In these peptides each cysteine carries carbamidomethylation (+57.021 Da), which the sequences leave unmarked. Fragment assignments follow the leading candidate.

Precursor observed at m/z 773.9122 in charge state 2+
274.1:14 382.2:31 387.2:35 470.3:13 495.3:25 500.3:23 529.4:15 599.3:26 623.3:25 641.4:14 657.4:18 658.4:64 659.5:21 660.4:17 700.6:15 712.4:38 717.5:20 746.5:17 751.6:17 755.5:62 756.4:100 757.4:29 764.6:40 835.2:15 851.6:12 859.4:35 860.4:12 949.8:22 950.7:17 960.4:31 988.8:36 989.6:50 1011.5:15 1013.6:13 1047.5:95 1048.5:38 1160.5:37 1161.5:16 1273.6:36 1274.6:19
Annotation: y4+ (470.3), y5+ +E (599.3), y6+ +L (712.4), y7+ +F (859.4), y8+ +T (960.4), y9+ +S (1047.5), y10+ +I (1160.5), y11+ +L (1273.6), y12++ +C (717.5), b2+ +LC (274.1), b3+ +L (387.2), b4+ +I (500.3), precursor-H2O++ (764.6), y7+ iso1 (860.4), y9+ iso1 (1048.5), y10+ iso1 (1161.5), y11+ iso1 (1274.6)
Candidates, best first:
#1 LCLISTFLEDGIR[+10.0083] (near certain)
Mods: a heavy SILAC label on R13; Formula: C62[13C]6H113N13[15N]4O21S; Monoisotopic mass: 1545.8100 Da; Taxon: Homo sapiens; Residues whose order the peaks leave open: D10-R13

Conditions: The specimen is from Homo sapiens. Conditions of this sample: strain: 293T; material: cell lysate; extract: streptavidin affinity purification. Digestion was done with trypsin. The mass spectrometer was LTQ Orbitrap Velos. The fragment scans are low resolution (about ±0.5 m/z).